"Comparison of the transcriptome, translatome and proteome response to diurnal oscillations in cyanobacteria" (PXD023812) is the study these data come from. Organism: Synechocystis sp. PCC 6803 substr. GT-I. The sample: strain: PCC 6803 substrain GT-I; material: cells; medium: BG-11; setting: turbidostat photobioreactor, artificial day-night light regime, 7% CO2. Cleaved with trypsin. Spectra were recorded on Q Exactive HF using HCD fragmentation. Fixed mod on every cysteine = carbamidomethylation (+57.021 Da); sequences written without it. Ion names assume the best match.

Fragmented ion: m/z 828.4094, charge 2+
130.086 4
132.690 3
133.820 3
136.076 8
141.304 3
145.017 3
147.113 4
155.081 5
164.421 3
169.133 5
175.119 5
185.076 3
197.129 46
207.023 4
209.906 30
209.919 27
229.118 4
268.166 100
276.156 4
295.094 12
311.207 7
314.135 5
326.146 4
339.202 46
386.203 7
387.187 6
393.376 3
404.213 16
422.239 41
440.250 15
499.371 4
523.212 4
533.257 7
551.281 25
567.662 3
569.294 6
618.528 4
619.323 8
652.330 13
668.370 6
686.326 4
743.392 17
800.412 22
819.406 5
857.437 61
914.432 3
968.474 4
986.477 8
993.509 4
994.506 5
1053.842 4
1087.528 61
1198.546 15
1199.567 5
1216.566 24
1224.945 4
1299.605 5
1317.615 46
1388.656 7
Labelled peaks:
147.11 y1+
276.16 y2+
404.21 y3+
533.26 y4+
743.39 y6+
800.41 y7+
857.44 y8+
986.48 y9+
1087.53 y10+
1216.57 y11+
1317.62 y12+
1388.66 y13+
197.13 b2+
268.17 b3+
339.20 b4+
440.25 b5+
569.29 b6+
130.09 y1-NH3+
386.20 y3-H2O+
387.19 y3-NH3+
968.47 y9-H2O+
1299.61 y12-H2O+
422.24 b5-H2O+
551.28 b6-H2O+
652.33 b7-H2O+
169.13 a2+
311.21 a4+
819.41 p-H2O++
155.08 internal-GP
Proposed sequence: [+26.0157]-IGAATETEGGPLEQEK
Probability: 90%
Other candidates: none
Monoisotopic mass: 1654.8050 Da; Error: -0.5 ppm; Cleavages seen: 13 of 15; Protein match: Protein GrpE (grpE, Q59978); Position in protein: 51-66; Species: Synechocystis sp.; Neutral mass: 1654.804 Da